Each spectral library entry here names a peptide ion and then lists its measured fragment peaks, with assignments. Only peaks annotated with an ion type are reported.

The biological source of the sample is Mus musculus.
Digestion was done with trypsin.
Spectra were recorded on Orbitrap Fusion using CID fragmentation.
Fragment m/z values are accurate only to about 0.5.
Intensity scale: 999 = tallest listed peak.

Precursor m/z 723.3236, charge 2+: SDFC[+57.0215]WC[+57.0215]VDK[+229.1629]
376.44 724 y1
377.48 118 y1 M+1
482.22 73 a4
491.41 999 y2
492.46 184 y2 M+1
510.22 217 b4
548.91 365 y6²⁺
590.43 510 y3
591.42 121 y3 M+1
622.26 272 y7²⁺
696.54 595 b5
714.57 859 precursor-H2O²⁺
750.45 966 y4
751.54 170 y4 M+1
856.26 208 b6
857.33 65 b6 M+1
936.44 539 y5
937.48 232 y5 M+1
955.31 355 b7
956.42 151 b7 M+1
1070.26 236 b8
1071.30 125 b8 M+1
How sure: 99%

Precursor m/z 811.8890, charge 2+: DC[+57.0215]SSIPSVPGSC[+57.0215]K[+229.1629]
276.17 27 b2
363.17 25 b3
376.47 28 y1
432.27 105 b4-H2O
433.22 17 b4-H2O M+1
449.99 25 b4
530.97 119 y8²⁺
535.28 34 a5
545.24 362 b5-H2O
546.29 71 b5-H2O M+1
563.22 210 b5
564.31 53 b5 M+1
719.33 20 a7
747.27 40 b7
777.42 901 y5
778.53 275 y5 M+1
828.30 181 b8-H2O
829.29 87 b8-H2O M+1
846.40 343 b8
847.39 92 b8 M+1
876.31 25 y6
1060.47 999 y8
1061.55 474 y8 M+1
How sure: 99%